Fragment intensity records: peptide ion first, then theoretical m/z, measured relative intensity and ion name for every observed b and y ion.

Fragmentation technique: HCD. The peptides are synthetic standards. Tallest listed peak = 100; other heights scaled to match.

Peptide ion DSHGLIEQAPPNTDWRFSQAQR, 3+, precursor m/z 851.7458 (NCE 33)
175.12:24 (y1)
340.13:29 (b3)
397.15:72 (b4)
510.23:56 (b5)
539.78:92 (y8(2+))
589.31:9 (y5)
597.29:4 (y9(2+))
623.31:19 (b6)
647.82:3 (y10(2+))
736.37:10 (y6)
752.36:14 (b7)
753.37:13 (y12(2+))
801.89:100 (y13(2+))
837.41:41 (y14(2+))
880.42:12 (b8)
901.44:33 (y15(2+))
951.45:15 (b9)
965.96:71 (y16(2+))
1022.50:71 (y17(2+))
1078.55:26 (y8)
1079.05:22 (y18(2+))
1107.56:62 (y19(2+))

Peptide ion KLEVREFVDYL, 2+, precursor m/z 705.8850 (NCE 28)
132.10:8 (y1)
242.19:9 (b2)
295.17:31 (y2)
371.23:6 (b3)
410.19:5 (y3)
451.76:6 (b7(2+))
470.30:2 (b4)
501.29:16 (b8(2+))
509.26:3 (y4)
558.81:100 (b9(2+))
640.34:71 (b10(2+))
755.44:4 (b6)
902.51:9 (b7)
941.47:6 (y7)
1001.58:17 (b8)
1040.54:12 (y8)
1116.60:36 (b9)
1169.58:33 (y9)
1279.67:6 (b10)
1282.67:20 (y10)

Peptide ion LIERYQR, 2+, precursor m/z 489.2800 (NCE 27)
175.12:65 (y1)
227.18:36 (b2)
303.18:6 (y2)
311.67:100 (y4(2+))
356.22:3 (b3)
376.20:10 (y5(2+))
432.74:12 (y6(2+))
466.24:14 (y3)
512.32:13 (b4)
675.38:9 (b5)
751.38:8 (y5)
803.44:59 (b6)